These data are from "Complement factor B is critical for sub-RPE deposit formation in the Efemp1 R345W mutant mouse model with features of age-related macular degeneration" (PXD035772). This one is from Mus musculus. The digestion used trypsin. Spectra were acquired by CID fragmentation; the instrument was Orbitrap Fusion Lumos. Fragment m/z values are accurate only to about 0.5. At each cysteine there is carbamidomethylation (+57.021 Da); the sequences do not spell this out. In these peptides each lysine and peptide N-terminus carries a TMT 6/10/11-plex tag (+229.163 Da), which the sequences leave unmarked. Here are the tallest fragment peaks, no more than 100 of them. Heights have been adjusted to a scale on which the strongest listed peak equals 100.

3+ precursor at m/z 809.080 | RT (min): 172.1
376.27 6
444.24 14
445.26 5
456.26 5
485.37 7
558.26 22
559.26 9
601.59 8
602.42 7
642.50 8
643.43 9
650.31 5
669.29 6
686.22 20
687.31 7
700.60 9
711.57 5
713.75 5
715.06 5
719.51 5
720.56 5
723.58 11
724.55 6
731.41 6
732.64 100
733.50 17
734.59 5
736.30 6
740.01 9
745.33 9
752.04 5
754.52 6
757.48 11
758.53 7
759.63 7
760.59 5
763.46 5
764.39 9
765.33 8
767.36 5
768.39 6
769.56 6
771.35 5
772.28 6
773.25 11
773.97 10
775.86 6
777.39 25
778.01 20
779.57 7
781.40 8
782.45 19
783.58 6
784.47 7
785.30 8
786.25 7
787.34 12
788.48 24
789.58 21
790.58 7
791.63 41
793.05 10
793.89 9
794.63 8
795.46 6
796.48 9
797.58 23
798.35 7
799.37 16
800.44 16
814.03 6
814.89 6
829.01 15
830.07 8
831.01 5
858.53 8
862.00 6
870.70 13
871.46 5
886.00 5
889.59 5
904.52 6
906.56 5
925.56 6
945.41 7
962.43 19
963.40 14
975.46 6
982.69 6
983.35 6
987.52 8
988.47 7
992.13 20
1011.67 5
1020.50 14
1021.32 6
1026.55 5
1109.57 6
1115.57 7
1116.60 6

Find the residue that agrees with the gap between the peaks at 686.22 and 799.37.
For a gap of 113.15, the match is leucine or isoleucine (L/I), with residue mass 113.08.

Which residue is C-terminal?
R, that is, arginine.

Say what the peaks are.
444.24 [y4], 558.26 [y5], 686.22 [y6], 799.37 [y7], 962.43 [y8], 1109.57 [y9], 456.26 [b2], 642.50 [b4], 757.48 [b5], 858.53 [b6], 987.52 [b7], 1115.57 [b8], 732.64 [b11^2], 870.70 [b13^2], 1020.50 [b16^2], 669.29 [y6-17], 781.40 [y7-18], 723.58 [b11-18^2], 445.26 [y4 M+1], 559.26 [y5 M+1], 687.31 [y6 M+1], 963.40 [y8 M+1]

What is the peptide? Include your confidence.
LISVDTEQSNFYLQNGPDR
Certainty: 99%

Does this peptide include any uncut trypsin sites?
No missed cleavages.

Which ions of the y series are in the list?
y4, y5, y6, y7, y8 and y9.

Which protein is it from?
Ceruloplasmin (Cp, Q61147), residues 44 to 62.